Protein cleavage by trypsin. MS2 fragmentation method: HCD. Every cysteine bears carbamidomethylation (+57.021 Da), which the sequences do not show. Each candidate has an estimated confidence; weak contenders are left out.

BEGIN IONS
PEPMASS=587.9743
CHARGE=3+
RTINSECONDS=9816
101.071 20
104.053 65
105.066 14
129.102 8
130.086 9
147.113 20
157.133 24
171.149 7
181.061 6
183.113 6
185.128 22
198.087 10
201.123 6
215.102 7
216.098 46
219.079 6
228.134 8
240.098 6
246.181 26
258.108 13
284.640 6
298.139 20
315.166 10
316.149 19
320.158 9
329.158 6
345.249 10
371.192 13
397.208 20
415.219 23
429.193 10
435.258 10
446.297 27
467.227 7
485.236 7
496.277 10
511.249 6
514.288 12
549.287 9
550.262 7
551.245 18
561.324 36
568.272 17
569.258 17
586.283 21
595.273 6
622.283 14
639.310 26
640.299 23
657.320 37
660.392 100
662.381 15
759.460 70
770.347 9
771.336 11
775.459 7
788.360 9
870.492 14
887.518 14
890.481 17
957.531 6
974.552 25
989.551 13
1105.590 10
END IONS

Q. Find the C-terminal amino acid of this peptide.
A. Lysine, written K.

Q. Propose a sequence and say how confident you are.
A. QELNTAMSQVVDTVVK (confident)

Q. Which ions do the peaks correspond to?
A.
101.071: a1
104.053: imm. M
129.102: y1-H2O
130.086: y1-NH3
147.113: y1
183.113: int(TV-H2O)
198.087: int(NT-H2O)
201.123: int(TV)
215.102: int(VD)
216.098: int(NT)
219.079: int(MS)
228.134: int(LN)
240.098: b2-H2O
246.181: y2
258.108: b2
298.139: int(VDT-H2O)
315.166: int(SQV)
316.149: int(VDT)
345.249: y3
371.192: b3
415.219: int(VVDT)
435.258: y8-H2O++
446.297: y4
467.227: b4-H2O
485.236: b4
561.324: y5
568.272: b5-H2O
569.258: b5-NH3
586.283: b5
639.310: b6-H2O
640.299: b6-NH3
657.320: b6
660.392: y6
759.460: y7
770.347: b7-H2O
771.336: b7-NH3
788.360: b7
870.492: y8-NH3
887.518: y8
957.531: y9-NH3
974.552: y9
1105.590: y10

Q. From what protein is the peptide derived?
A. Prospero homeobox protein 1 (PROX1, Q92786), residues 354 to 369.

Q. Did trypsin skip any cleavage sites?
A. Zero missed sites.

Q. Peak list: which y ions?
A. y1, y2, y3, y4, y5, y6, y7, y8, y9 and y10.

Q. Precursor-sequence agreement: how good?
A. By calculation the m/z is 587.9732, which means an error of +1.8 ppm.